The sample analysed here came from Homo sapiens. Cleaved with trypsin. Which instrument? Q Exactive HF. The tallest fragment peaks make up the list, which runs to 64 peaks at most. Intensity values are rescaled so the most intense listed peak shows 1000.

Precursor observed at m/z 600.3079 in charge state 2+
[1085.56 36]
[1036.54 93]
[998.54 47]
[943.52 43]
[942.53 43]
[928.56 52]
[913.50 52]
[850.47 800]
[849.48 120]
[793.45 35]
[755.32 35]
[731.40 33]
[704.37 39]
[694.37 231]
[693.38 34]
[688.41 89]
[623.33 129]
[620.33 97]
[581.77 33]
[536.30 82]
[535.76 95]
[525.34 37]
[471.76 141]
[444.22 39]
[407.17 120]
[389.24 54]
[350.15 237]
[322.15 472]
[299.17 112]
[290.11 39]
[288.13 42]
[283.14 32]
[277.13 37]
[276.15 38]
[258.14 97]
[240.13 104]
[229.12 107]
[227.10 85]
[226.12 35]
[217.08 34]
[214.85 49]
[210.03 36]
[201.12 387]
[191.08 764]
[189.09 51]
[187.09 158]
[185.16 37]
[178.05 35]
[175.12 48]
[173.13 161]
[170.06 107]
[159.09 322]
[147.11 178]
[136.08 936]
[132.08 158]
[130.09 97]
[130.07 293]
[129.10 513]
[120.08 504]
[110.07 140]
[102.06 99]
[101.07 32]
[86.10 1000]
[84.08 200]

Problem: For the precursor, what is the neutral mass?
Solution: The neutral mass is 1198.601 Da, from (m/z − 1.00728) × 2.

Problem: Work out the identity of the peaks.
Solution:
* 147.11 = y1 +K
* 276.15 = y2 +Q(+0.98)
* 389.24 = y3 +L
* 536.30 = y4 +F
* 623.33 = y5 +S
* 694.37 = y6 +A
* 850.47 = y8 +GV
* 1036.54 = y9 +W
* 350.15 = b2 +YW
* 407.17 = b3 +G
* 129.10 = y1-H2O
* 130.09 = y1-NH3
* 258.14 = y2-H2O
* 322.15 = a2
* 84.08 = immonium K-NH3
* 86.10 = immonium L/I
* 120.08 = immonium F
* 136.08 = immonium Y
* 159.09 = immonium W

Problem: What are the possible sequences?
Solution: YWGVASFLQ(+0.98)K 99%

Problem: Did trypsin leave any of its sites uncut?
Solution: None present.

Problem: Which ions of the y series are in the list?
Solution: y1, y2, y3, y4, y5, y6, y8 and y9.